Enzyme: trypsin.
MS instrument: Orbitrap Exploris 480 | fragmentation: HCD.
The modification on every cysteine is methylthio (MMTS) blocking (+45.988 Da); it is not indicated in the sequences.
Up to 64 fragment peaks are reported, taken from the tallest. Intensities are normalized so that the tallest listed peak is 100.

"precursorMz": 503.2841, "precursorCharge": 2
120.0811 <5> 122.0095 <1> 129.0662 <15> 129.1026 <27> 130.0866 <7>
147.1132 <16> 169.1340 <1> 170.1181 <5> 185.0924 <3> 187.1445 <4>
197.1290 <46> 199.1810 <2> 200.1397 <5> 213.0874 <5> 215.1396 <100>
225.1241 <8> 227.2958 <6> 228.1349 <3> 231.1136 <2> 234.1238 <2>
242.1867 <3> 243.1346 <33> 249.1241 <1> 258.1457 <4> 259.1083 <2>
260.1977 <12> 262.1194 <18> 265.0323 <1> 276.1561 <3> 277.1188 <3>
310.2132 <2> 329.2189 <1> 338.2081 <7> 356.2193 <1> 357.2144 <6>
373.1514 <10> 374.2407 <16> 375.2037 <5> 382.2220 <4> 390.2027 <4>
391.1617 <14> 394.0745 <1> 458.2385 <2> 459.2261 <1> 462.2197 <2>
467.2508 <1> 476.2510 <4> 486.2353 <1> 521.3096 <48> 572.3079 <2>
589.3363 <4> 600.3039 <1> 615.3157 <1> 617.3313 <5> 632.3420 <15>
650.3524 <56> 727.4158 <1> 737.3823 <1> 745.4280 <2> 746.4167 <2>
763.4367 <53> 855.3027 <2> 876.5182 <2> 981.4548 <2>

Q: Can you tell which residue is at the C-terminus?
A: It is lysine (K).

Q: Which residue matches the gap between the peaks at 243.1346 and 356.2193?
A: The gap is 113.0847, which matches leucine or isoleucine (L/I), residue mass 113.0841.

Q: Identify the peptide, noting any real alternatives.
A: EILEFNIK, 99%

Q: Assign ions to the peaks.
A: 120.0811 -> Imm-F; 129.1026 -> y1-18; 130.0866 -> y1-17; 147.1132 -> y1; 200.1397 -> internal NI-28; 215.1396 -> a2; 225.1241 -> b2-18; 228.1349 -> internal NI; 234.1238 -> internal FN-28; 242.1867 -> y2-18; 243.1346 -> b2; 249.1241 -> internal EF-28; 259.1083 -> internal EF-18; 260.1977 -> y2; 262.1194 -> internal FN; 277.1188 -> internal EF; 338.2081 -> b3-18; 356.2193 -> b3; 357.2144 -> y3-17; 373.1514 -> internal EFN-18; 374.2407 -> y3; 375.2037 -> internal FNI; 382.2220 -> y6^2; 390.2027 -> internal LEF; 391.1617 -> internal EFN; 467.2508 -> b4-18; 521.3096 -> y4; 632.3420 -> y5-18; 650.3524 -> y5; 745.4280 -> y6-18; 746.4167 -> y6-17; 763.4367 -> y6; 876.5182 -> y7

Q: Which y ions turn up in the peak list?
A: y1, y2, y3, y4, y5, y6 and y7.

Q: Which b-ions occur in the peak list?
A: b2 and b3.